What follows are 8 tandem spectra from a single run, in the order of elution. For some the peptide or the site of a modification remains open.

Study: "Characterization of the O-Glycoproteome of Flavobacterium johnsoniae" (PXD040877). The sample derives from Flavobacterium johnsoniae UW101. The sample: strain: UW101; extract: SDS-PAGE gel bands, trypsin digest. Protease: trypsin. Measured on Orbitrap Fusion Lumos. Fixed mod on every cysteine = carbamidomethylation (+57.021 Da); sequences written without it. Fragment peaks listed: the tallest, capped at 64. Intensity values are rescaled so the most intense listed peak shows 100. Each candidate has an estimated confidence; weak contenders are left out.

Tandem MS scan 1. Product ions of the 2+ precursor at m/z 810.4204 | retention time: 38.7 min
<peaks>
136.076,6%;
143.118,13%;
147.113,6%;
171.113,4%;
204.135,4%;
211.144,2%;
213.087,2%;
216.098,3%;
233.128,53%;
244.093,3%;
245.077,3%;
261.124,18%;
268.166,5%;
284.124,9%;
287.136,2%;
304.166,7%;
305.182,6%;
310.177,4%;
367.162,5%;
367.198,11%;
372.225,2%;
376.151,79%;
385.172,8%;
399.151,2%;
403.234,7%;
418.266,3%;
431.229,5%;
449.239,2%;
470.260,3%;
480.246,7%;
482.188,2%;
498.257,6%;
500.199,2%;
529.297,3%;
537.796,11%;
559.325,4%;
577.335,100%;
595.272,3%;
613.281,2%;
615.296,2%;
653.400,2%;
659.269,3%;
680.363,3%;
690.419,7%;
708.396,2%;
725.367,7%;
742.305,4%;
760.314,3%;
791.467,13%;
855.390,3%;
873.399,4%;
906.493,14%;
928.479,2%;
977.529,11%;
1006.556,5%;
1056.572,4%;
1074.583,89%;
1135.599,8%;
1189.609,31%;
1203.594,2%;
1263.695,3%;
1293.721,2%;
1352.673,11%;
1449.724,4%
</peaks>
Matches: not identified

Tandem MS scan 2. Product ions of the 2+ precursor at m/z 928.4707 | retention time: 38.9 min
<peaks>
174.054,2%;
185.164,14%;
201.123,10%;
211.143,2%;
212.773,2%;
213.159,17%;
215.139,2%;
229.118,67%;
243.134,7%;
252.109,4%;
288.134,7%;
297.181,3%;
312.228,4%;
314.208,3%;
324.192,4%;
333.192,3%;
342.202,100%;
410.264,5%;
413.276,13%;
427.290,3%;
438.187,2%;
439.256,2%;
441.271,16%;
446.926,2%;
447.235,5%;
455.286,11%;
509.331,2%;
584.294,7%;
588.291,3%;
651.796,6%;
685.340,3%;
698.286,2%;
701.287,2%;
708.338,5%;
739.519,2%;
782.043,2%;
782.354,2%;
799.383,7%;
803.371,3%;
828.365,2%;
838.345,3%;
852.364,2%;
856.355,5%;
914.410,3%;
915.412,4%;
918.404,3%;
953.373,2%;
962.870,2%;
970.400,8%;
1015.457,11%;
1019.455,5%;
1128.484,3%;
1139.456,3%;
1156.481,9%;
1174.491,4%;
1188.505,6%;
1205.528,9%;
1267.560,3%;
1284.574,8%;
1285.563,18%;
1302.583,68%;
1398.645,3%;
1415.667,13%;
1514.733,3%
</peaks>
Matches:
1) VELVLPW[+3.9949]TDNTHNWK (low)
2) VEIVLPW[+3.9949]TDNTHNWK (low)
Mass alone cannot separate the I and L versions.
Identified fragments (top candidate):
<peaks>
174.054,2% [unknown];
185.164,14% [internal LV-CO];
201.123,10% [a2];
211.143,2% [internal LP];
212.773,2% [unknown];
213.159,17% [internal LV];
215.139,2% [internal EL-CO];
229.118,67% [b2];
243.134,7% [internal EL];
252.109,4% [internal HN];
288.134,7% [internal PW[+3.9949]];
297.181,3% [unknown];
312.228,4% [unknown];
314.208,3% [a3];
324.192,4% [b3-H2O];
333.192,3% [y2];
342.202,100% [b3];
410.264,5% [unknown];
413.276,13% [a4];
427.290,3% [unknown];
438.187,2% [internal HNW];
439.256,2% [unknown];
441.271,16% [b4];
446.926,2% [unknown];
447.235,5% [y3];
455.286,11% [internal ELVL];
509.331,2% [unknown];
584.294,7% [y4];
588.291,3% [unknown];
651.796,6% [y10²⁺];
685.340,3% [y5];
698.286,2% [unknown];
701.287,2% [unknown];
708.338,5% [y11²⁺];
739.519,2% [unknown];
782.043,2% [unknown];
782.354,2% [y6-NH3];
799.383,7% [y6];
803.371,3% [unknown];
828.365,2% [unknown];
838.345,3% [unknown];
852.364,2% [unknown];
856.355,5% [unknown];
914.410,3% [y7];
915.412,4% [unknown];
918.404,3% [unknown];
953.373,2% [unknown];
962.870,2% [unknown];
970.400,8% [unknown];
1015.457,11% [y8];
1019.455,5% [unknown];
1128.484,3% [unknown];
1139.456,3% [unknown];
1156.481,9% [unknown];
1174.491,4% [unknown];
1188.505,6% [y9-NH3];
1205.528,9% [y9];
1267.560,3% [unknown];
1284.574,8% [y10-H2O];
1285.563,18% [y10-NH3];
1302.583,68% [y10];
1398.645,3% [y11-NH3];
1415.667,13% [y11];
1514.733,3% [y12]
</peaks>

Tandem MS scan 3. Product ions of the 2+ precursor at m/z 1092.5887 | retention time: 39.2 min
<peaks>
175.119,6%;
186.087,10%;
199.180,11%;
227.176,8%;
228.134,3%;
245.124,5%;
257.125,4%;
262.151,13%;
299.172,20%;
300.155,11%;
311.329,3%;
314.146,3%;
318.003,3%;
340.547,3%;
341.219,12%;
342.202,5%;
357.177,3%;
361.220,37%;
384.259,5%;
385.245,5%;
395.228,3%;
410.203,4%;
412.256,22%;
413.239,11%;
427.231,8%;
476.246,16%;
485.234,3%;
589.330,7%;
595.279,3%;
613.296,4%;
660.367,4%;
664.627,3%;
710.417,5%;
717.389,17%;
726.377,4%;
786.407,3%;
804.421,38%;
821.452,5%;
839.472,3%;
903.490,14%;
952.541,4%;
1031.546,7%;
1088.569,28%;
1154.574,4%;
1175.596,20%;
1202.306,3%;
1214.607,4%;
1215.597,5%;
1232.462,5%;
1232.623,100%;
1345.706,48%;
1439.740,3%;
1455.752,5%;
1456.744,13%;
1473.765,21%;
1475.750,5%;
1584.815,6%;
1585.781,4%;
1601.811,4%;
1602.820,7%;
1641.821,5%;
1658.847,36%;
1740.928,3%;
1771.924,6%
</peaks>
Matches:
1) IINALGQQLGSGQVSGAIDVSR picked at isotope +1 (low)
2) IIN[+0.9840]ALGQQLGSGQVSGAIDVSR (low)
The extra dalton could be deamidation or an isotope peak.
Identified fragments (top candidate):
<peaks>
175.119,6% [y1];
186.087,10% [internal NA];
199.180,11% [a2];
227.176,8% [b2];
228.134,3% [internal IN];
245.124,5% [y2-NH3];
257.125,4% [internal QQ];
262.151,13% [y2];
299.172,20% [internal INA];
300.155,11% [internal AID];
311.329,3% [unknown];
314.146,3% [internal GQQ];
318.003,3% [unknown];
340.547,3% [unknown];
341.219,12% [b3];
342.202,5% [unknown];
357.177,3% [internal GAID];
361.220,37% [y3];
384.259,5% [a4];
385.245,5% [unknown];
395.228,3% [b4-NH3];
410.203,4% [unknown];
412.256,22% [b4];
413.239,11% [unknown];
427.231,8% [internal LGQQ];
476.246,16% [y4];
485.234,3% [unknown];
589.330,7% [y5];
595.279,3% [unknown];
613.296,4% [unknown];
660.367,4% [y6];
664.627,3% [unknown];
710.417,5% [b7];
717.389,17% [y7];
726.377,4% [unknown];
786.407,3% [y8-H2O];
804.421,38% [y8];
821.452,5% [b8-NH3];
839.472,3% [unknown];
903.490,14% [y9];
952.541,4% [unknown];
1031.546,7% [y10];
1088.569,28% [y11];
1154.574,4% [unknown];
1175.596,20% [y12];
1202.306,3% [unknown];
1214.607,4% [y13-H2O];
1215.597,5% [y13-NH3];
1232.462,5% [unknown];
1232.623,100% [y13];
1345.706,48% [y14];
1439.740,3% [unknown];
1455.752,5% [y15-H2O];
1456.744,13% [y15-NH3];
1473.765,21% [y15];
1475.750,5% [unknown];
1584.815,6% [unknown];
1585.781,4% [unknown];
1601.811,4% [y16];
1602.820,7% [y16 M+1];
1641.821,5% [y17-NH3];
1658.847,36% [y17];
1740.928,3% [unknown];
1771.924,6% [y18]
</peaks>

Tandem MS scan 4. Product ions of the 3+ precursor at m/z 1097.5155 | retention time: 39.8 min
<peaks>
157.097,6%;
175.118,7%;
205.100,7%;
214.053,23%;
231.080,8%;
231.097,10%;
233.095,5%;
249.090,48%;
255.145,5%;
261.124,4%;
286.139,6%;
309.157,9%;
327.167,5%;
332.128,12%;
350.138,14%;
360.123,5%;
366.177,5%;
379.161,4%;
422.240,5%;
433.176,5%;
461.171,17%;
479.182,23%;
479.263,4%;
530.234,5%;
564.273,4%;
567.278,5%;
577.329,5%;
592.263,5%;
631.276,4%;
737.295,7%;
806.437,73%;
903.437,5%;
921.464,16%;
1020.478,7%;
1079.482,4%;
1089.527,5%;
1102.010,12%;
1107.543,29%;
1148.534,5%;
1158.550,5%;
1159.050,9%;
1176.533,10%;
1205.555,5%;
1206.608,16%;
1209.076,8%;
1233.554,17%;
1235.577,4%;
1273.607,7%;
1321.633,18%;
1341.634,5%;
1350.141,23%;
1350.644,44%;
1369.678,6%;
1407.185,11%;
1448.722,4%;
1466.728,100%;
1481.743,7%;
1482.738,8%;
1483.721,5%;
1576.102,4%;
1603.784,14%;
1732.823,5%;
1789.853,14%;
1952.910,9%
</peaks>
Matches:
1) TM[+15.9949]TEIGPGATIYSYGEHPYVWN[+0.9840]GTASTLTR (very high)
Calculated monoisotopic mass: 3289.5238 Da
Precursor mass error: +0.3 ppm
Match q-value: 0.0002
Identified fragments:
<peaks>
157.097,6% [unknown];
175.118,7% [y1];
205.100,7% [unknown];
214.053,23% [unknown];
231.080,8% [b2-H2O];
231.097,10% [internal TE];
233.095,5% [unknown];
249.090,48% [b2];
255.145,5% [unknown];
261.124,4% [internal PY];
286.139,6% [b3-CH4SO];
309.157,9% [unknown];
327.167,5% [internal PGAT];
332.128,12% [b3-H2O];
350.138,14% [b3];
360.123,5% [unknown];
366.177,5% [unknown];
379.161,4% [unknown];
422.240,5% [unknown];
433.176,5% [unknown];
461.171,17% [b4-H2O];
479.182,23% [b4];
479.263,4% [unknown];
530.234,5% [unknown];
564.273,4% [a5];
567.278,5% [unknown];
577.329,5% [y5];
592.263,5% [b5];
631.276,4% [b6-H2O];
737.295,7% [unknown];
806.437,73% [y8];
903.437,5% [unknown];
921.464,16% [y9];
1020.478,7% [y18²⁺];
1079.482,4% [unknown];
1089.527,5% [y10-H2O];
1102.010,12% [y19²⁺];
1107.543,29% [y10];
1148.534,5% [unknown];
1158.550,5% [y20²⁺];
1159.050,9% [y20²⁺ M+1];
1176.533,10% [b21-H2O²⁺];
1205.555,5% [unknown];
1206.608,16% [y11];
1209.076,8% [y21²⁺];
1233.554,17% [unknown];
1235.577,4% [y22-H2O²⁺];
1273.607,7% [unknown];
1321.633,18% [y24²⁺];
1341.634,5% [y25-NH3²⁺];
1350.141,23% [y25²⁺];
1350.644,44% [y25²⁺ M+1];
1369.678,6% [y12];
1407.185,11% [unknown];
1448.722,4% [y13-H2O];
1466.728,100% [y13];
1481.743,7% [unknown];
1482.738,8% [unknown];
1483.721,5% [unknown];
1576.102,4% [unknown];
1603.784,14% [y14];
1732.823,5% [y15];
1789.853,14% [y16];
1952.910,9% [y17]
</peaks>

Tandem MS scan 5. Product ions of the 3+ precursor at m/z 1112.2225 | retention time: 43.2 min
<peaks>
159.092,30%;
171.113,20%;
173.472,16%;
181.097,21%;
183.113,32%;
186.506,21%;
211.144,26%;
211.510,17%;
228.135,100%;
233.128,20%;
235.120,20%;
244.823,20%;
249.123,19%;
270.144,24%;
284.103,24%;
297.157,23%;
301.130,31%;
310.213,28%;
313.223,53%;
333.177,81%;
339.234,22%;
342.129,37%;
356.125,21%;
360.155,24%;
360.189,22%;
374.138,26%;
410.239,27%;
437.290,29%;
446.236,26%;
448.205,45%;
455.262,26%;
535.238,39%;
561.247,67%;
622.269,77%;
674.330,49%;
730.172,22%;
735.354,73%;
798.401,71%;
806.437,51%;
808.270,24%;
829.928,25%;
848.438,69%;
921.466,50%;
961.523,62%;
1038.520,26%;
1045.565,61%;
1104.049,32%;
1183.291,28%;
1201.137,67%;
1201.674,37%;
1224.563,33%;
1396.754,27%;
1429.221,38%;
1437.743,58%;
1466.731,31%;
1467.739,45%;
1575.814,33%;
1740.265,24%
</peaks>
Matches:
1) LGGLNPYWNIPDEYKNANTNVIILSSN[+0.9840]GEK (high)
Calculated monoisotopic mass: 3333.6517 Da
Precursor mass error: -1.8 ppm
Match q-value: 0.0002
Identified fragments:
<peaks>
159.092,30% [imm W];
171.113,20% [b2];
173.472,16% [unknown];
181.097,21% [unknown];
183.113,32% [unknown];
186.506,21% [unknown];
211.144,26% [unknown];
211.510,17% [unknown];
228.135,100% [b3];
233.128,20% [unknown];
235.120,20% [unknown];
244.823,20% [unknown];
249.123,19% [unknown];
270.144,24% [unknown];
284.103,24% [unknown];
297.157,23% [unknown];
301.130,31% [unknown];
310.213,28% [unknown];
313.223,53% [unknown];
333.177,81% [y3];
339.234,22% [unknown];
342.129,37% [internal PDE];
356.125,21% [unknown];
360.155,24% [unknown];
360.189,22% [unknown];
374.138,26% [unknown];
410.239,27% [unknown];
437.290,29% [unknown];
446.236,26% [unknown];
448.205,45% [y4];
455.262,26% [b5];
535.238,39% [y5];
561.247,67% [internal NPYW];
622.269,77% [y6];
674.330,49% [internal PYWNI];
730.172,22% [unknown];
735.354,73% [y7];
798.401,71% [unknown];
806.437,51% [unknown];
808.270,24% [unknown];
829.928,25% [unknown];
848.438,69% [y8];
921.466,50% [unknown];
961.523,62% [y9];
1038.520,26% [unknown];
1045.565,61% [unknown];
1104.049,32% [y20²⁺];
1183.291,28% [unknown];
1201.137,67% [unknown];
1201.674,37% [unknown];
1224.563,33% [unknown];
1396.754,27% [unknown];
1429.221,38% [unknown];
1437.743,58% [unknown];
1466.731,31% [unknown];
1467.739,45% [unknown];
1575.814,33% [unknown];
1740.265,24% [unknown]
</peaks>

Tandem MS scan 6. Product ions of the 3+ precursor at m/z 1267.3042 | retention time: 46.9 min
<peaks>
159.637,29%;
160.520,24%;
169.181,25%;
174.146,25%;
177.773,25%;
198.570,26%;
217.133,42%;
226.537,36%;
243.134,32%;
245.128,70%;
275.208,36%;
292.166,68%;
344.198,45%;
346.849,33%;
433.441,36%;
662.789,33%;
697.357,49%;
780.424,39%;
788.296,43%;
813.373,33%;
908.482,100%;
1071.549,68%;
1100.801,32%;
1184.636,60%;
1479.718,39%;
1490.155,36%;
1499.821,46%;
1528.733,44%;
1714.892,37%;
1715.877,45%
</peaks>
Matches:
1) EIYKYN[+0.9840]GDVSSLASPFVTLTDSNILYGAGIGYDKK (high)
Calculated monoisotopic mass: 3798.8880 Da
Precursor mass error: +0.7 ppm
Identified fragments:
<peaks>
159.637,29% [unknown];
160.520,24% [unknown];
169.181,25% [unknown];
174.146,25% [unknown];
177.773,25% [unknown];
198.570,26% [unknown];
217.133,42% [unknown];
226.537,36% [unknown];
243.134,32% [b2];
245.128,70% [unknown];
275.208,36% [y2];
292.166,68% [unknown];
344.198,45% [internal PFV];
346.849,33% [unknown];
433.441,36% [unknown];
662.789,33% [unknown];
697.357,49% [b5];
780.424,39% [y7];
788.296,43% [unknown];
813.373,33% [unknown];
908.482,100% [y9];
1071.549,68% [y10];
1100.801,32% [unknown];
1184.636,60% [y11];
1479.718,39% [unknown];
1490.155,36% [unknown];
1499.821,46% [unknown];
1528.733,44% [b14];
1714.892,37% [y16];
1715.877,45% [unknown]
</peaks>

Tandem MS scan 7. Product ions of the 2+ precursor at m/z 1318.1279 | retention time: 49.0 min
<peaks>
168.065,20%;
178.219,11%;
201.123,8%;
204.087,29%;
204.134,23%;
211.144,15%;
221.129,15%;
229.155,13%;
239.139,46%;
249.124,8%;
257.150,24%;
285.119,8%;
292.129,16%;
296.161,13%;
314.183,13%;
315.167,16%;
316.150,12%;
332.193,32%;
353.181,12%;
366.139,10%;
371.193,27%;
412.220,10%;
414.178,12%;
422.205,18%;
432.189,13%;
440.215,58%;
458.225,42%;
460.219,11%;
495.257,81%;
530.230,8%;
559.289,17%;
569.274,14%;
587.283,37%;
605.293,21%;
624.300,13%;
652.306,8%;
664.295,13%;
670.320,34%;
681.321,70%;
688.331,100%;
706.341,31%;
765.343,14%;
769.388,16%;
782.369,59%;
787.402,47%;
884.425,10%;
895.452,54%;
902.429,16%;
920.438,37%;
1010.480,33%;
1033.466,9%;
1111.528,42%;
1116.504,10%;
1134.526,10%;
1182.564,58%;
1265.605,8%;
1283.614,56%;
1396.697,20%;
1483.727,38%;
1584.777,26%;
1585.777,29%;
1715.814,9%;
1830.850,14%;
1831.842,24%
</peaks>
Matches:
1) [+42.0106]-LTGGSFTVDMTSLTATDLTGEYQGK (high)
Calculated monoisotopic mass: 2634.2371 Da
Precursor mass error: +1.6 ppm
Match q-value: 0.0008
Identified fragments:
<peaks>
168.065,20% [unknown];
178.219,11% [unknown];
201.123,8% [internal TV];
204.087,29% [unknown];
204.134,23% [y2];
211.144,15% [unknown];
221.129,15% [internal FT-CO];
229.155,13% [a2];
239.139,46% [b2-H2O];
249.124,8% [internal FT];
257.150,24% [b2];
285.119,8% [unknown];
292.129,16% [internal YQ];
296.161,13% [b3-H2O];
314.183,13% [y3-H2O];
315.167,16% [y3-NH3];
316.150,12% [internal TVD];
332.193,32% [y3];
353.181,12% [b4-H2O];
366.139,10% [unknown];
371.193,27% [b4];
412.220,10% [unknown];
414.178,12% [unknown];
422.205,18% [unknown];
432.189,13% [unknown];
440.215,58% [b5-H2O];
458.225,42% [b5];
460.219,11% [unknown];
495.257,81% [y4];
530.230,8% [unknown];
559.289,17% [unknown];
569.274,14% [unknown];
587.283,37% [b6-H2O];
605.293,21% [b6];
624.300,13% [y5];
652.306,8% [unknown];
664.295,13% [y6-NH3];
670.320,34% [unknown];
681.321,70% [y6];
688.331,100% [b7-H2O];
706.341,31% [b7];
765.343,14% [y7-NH3];
769.388,16% [unknown];
782.369,59% [y7];
787.402,47% [b8-H2O];
884.425,10% [unknown];
895.452,54% [y8];
902.429,16% [b9-H2O];
920.438,37% [b9];
1010.480,33% [y9];
1033.466,9% [b10-H2O];
1111.528,42% [y10];
1116.504,10% [unknown];
1134.526,10% [unknown];
1182.564,58% [y11];
1265.605,8% [y12-H2O];
1283.614,56% [y12];
1396.697,20% [y13];
1483.727,38% [y14];
1584.777,26% [y15];
1585.777,29% [y15 M+1];
1715.814,9% [y16];
1830.850,14% [y17];
1831.842,24% [y17 M+1]
</peaks>

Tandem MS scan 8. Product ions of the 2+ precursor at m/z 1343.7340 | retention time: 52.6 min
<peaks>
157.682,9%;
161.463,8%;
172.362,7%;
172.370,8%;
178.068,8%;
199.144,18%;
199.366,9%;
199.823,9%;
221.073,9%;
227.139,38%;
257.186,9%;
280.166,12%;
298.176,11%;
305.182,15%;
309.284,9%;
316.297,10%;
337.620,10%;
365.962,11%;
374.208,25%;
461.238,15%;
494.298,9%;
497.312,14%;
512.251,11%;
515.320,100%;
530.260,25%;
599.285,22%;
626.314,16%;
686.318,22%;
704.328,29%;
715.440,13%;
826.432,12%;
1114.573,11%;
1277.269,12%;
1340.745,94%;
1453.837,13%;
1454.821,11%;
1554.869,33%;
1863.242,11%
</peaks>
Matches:
1) [+26.0157]-TVFSSSSPVTITIPNDSVISLPIGTK (low)
Identified fragments:
<peaks>
157.682,9% [unknown];
161.463,8% [unknown];
172.362,7% [unknown];
172.370,8% [unknown];
178.068,8% [unknown];
199.144,18% [a2];
199.366,9% [unknown];
199.823,9% [unknown];
221.073,9% [unknown];
227.139,38% [b2];
257.186,9% [unknown];
280.166,12% [internal PVT-H2O];
298.176,11% [internal PVT];
305.182,15% [y3];
309.284,9% [unknown];
316.297,10% [unknown];
337.620,10% [unknown];
365.962,11% [unknown];
374.208,25% [b3];
461.238,15% [b4];
494.298,9% [unknown];
497.312,14% [y5-H2O];
512.251,11% [unknown];
515.320,100% [y5];
530.260,25% [b5-H2O];
599.285,22% [unknown];
626.314,16% [internal PNDSVI];
686.318,22% [unknown];
704.328,29% [b7-H2O];
715.440,13% [y7];
826.432,12% [unknown];
1114.573,11% [b11-H2O];
1277.269,12% [unknown];
1340.745,94% [y13];
1453.837,13% [y14];
1454.821,11% [unknown];
1554.869,33% [y15];
1863.242,11% [unknown]
</peaks>